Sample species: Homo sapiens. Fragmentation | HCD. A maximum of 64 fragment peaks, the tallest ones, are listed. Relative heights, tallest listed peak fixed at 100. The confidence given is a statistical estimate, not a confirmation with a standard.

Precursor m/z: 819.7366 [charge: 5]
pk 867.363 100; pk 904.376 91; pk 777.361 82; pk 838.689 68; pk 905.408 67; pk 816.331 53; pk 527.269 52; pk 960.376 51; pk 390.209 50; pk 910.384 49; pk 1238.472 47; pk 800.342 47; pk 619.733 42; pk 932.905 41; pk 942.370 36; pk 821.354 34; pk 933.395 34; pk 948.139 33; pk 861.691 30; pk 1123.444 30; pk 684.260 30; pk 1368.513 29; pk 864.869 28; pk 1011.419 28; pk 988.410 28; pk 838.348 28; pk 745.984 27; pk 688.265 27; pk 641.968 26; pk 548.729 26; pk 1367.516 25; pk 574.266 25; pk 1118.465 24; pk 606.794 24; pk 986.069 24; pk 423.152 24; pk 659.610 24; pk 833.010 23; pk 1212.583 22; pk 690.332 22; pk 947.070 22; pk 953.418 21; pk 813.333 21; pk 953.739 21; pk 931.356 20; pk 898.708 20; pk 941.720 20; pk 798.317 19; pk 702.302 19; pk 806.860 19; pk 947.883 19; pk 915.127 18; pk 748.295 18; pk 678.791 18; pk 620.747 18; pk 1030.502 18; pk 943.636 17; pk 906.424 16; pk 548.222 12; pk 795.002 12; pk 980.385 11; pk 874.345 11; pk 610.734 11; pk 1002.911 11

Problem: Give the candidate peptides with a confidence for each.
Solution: SGYDQHQGSYDEQSNYDQQHDSYSQNQQSYHSQR
Conf.: near certain, 99%

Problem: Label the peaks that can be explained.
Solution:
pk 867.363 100 y21+++; pk 904.376 91 n/a; pk 777.361 82 y6; pk 838.689 68 y20+++ iso1; pk 905.408 67 y7; pk 816.331 53 b7; pk 527.269 52 y4; pk 960.376 51 b9; pk 390.209 50 y3; pk 910.384 49 n/a; pk 1238.472 47 b11; pk 800.342 47 y19+++; pk 619.733 42 b11++; pk 932.905 41 y15++; pk 942.370 36 b9-H2O; pk 821.354 34 n/a; pk 933.395 34 n/a; pk 948.139 33 n/a; pk 861.691 30 n/a; pk 1123.444 30 b10; pk 684.260 30 b12++; pk 1368.513 29 b12 iso1; pk 864.869 28 n/a; pk 1011.419 28 n/a; pk 988.410 28 y16-NH3++; pk 838.348 28 y20+++; pk 745.984 27 y18+++; pk 688.265 27 b6; pk 641.968 26 n/a; pk 548.729 26 n/a; pk 1367.516 25 b12; pk 574.266 25 y9++; pk 1118.465 24 y18++; pk 606.794 24 n/a; pk 986.069 24 n/a; pk 423.152 24 b4; pk 659.610 24 n/a; pk 833.010 23 n/a; pk 1212.583 22 n/a; pk 690.332 22 y5; pk 947.070 22 n/a; pk 953.418 21 n/a; pk 813.333 21 n/a; pk 953.739 21 n/a; pk 931.356 20 n/a; pk 898.708 20 n/a; pk 941.720 20 n/a; pk 798.317 19 b7-H2O; pk 702.302 19 n/a; pk 806.860 19 y13++; pk 947.883 19 n/a; pk 915.127 18 n/a; pk 748.295 18 b13++; pk 678.791 18 n/a; pk 620.747 18 n/a; pk 1030.502 18 n/a; pk 943.636 17 n/a; pk 906.424 16 n/a; pk 548.222 12 n/a; pk 795.002 12 n/a; pk 980.385 11 n/a; pk 874.345 11 n/a; pk 610.734 11 b11-H2O++; pk 1002.911 11 n/a

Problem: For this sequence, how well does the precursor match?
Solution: The error is +2.7 ppm, given a calculated m/z of 819.7344.

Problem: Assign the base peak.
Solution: The annotation at m/z 867.363 is y21+++, which stands for the last 21 residues (SNYDQQHDSYSQNQQSYHSQR), charge 3+.

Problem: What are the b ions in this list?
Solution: b4, b6, b7, b9, b10, b11, b12 and b13.

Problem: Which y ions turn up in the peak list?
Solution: y3, y4, y5, y6, y7, y9, y13, y15, y18, y19, y20 and y21.